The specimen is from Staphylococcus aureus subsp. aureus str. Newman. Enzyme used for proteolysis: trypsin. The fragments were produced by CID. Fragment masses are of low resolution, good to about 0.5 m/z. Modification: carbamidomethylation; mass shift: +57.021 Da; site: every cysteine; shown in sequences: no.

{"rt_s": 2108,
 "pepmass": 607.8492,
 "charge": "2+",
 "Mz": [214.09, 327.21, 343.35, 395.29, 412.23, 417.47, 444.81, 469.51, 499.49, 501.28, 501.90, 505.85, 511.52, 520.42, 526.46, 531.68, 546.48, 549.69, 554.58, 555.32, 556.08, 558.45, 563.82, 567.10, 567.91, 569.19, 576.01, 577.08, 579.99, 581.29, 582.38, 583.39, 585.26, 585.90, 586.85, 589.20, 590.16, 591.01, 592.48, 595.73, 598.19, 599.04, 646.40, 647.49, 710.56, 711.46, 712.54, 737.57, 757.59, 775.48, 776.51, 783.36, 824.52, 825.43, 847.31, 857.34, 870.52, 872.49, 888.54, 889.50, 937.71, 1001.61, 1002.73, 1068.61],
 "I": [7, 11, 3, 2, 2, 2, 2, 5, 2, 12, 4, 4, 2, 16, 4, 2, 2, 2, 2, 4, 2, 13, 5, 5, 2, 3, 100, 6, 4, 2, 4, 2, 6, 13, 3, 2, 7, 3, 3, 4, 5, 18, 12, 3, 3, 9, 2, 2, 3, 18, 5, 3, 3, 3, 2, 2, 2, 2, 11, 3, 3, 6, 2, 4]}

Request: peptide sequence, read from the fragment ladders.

The 2+ precursor at m/z 607.8492 corresponds to a neutral mass of 1213.684 Da.

y series from the C-terminal end, starting value H2O + H+ (19.018):
y(n) 343.35: +324.33 = a gap (residues unknown)
y(n) 499.49: +156.14 = R
y(n) 646.40: +146.91 = perhaps F, or M(+15.99)
y(n) 775.48: +129.08 = E
y(n) 888.54: +113.06 = L/I
y(n) 1001.61: +113.07 = L/I
From the final y ion to the whole peptide (MH+): 213.08 = a gap (could be G + R, or N + V, in either order)

Series: b; read from: N-terminus; start: a proton (1.007):
b2 214.09: +213.08 = a gap (could be G + R, or N + V, in either order)
b3 327.21: +113.12 = L/I
b(n) 872.49: +545.28 = a gap (residues unknown)
b(n) 1068.61: +196.12 = a gap (could be P + V, in either order)
Gap between the last b ion and the whole peptide (MH+, less water): 128.07 = K/Q

From these steps alone: [213.08]LLE[146.91]R[196.12](K/Q). L = Leu or Ile.

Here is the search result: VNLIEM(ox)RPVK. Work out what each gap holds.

VN accounts for the 213.08 gap (calc. 213.111).
M(ox) accounts for the 146.91 gap (calc. 147.035).
PV accounts for the 196.12 gap (calc. 196.121).
Peptide mass: 1213.685 Da (calculated).

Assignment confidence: secure, 99%
Peak annotations: y3 343.35; y4 499.49; y5 646.40; y6 775.48; y7 888.54; y7^2 444.81; y8 1001.61; y8^2 501.28; y9^2 558.45; b2 214.09; b3 327.21; b7 872.49; b9 1068.61; y7-H2O 870.52; a4 412.23; prec-H2O^2 599.04; y5 M+1 647.49; y6 M+1 776.51; y7 M+1 889.50; y8 M+1 1002.73